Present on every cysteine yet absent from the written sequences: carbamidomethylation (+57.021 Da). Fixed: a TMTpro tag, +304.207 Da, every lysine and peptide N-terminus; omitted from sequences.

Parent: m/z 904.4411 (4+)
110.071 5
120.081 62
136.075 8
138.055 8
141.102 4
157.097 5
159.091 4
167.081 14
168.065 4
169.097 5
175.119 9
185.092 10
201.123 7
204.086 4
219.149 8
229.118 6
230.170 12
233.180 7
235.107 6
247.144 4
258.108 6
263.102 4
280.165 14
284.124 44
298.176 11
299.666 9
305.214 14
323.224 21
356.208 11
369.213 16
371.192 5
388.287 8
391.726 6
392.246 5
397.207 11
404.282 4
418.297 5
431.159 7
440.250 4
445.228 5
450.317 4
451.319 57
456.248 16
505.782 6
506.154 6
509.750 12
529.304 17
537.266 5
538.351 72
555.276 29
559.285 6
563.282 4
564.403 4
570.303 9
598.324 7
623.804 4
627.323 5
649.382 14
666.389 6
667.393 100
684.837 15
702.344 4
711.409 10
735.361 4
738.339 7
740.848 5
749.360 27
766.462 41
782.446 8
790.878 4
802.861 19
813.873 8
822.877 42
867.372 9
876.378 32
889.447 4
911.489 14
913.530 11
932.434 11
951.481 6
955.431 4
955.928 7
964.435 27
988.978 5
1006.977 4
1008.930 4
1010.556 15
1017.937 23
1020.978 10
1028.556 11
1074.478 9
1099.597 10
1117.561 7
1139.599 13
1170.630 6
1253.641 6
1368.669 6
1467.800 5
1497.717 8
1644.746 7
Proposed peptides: {"SH(ox)CIAEVENDEM(ox)PADLPSLAADFVESK": "tentative"}
Precursor neutral mass: 3613.735 Da
Fragment annotation: 110.071 [immonium H], 120.081 [immonium F], 141.102 [PA-CO internal], 157.097 [PS-CO internal], 167.081 [PS-H2O internal], 169.097 [PA internal], 185.092 [PS internal], 201.123 [SL internal], 219.149 [FV-CO internal], 229.118 [EV internal], 235.107 [DF-CO internal], 247.144 [FV internal], 258.108 [AAD internal], 263.102 [DF internal], 280.165 [LPS-H2O internal], 284.124 [PAD internal], 298.176 [LPS internal], 305.214 [whole tag], 369.213 [PSLA internal], 371.192 [LAAD internal], 392.246 [b1], 397.207 [PADL internal], 431.159 [M(ox)PAD internal], 440.250 [PSLAA internal], 445.228 [b5²⁺], 451.319 [y1], 505.782 [y6-H2O²⁺], 506.154 [NDEM(ox) internal], 509.750 [b6²⁺], 538.351 [y2], 555.276 [PSLAAD internal], 559.285 [b7²⁺], 623.804 [b8²⁺], 649.382 [y3-H2O], 667.393 [y3], 738.339 [b10²⁺], 766.462 [y4], 802.861 [b11²⁺], 867.372 [b12-H2O²⁺], 876.378 [b12²⁺], 889.447 [b5], 913.530 [y5], 1008.930 [b15-H2O²⁺], 1017.937 [b15²⁺], 1028.556 [y6], 1074.478 [b16²⁺], 1099.597 [y7], 1117.561 [b7], 1170.630 [y8], 1467.800 [y11]

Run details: Sampled organism(s): Homo sapiens. Proteins were subjected to digestion with trypsin. Mass spectrometer: Orbitrap Exploris 480. Fragmentation method: HCD.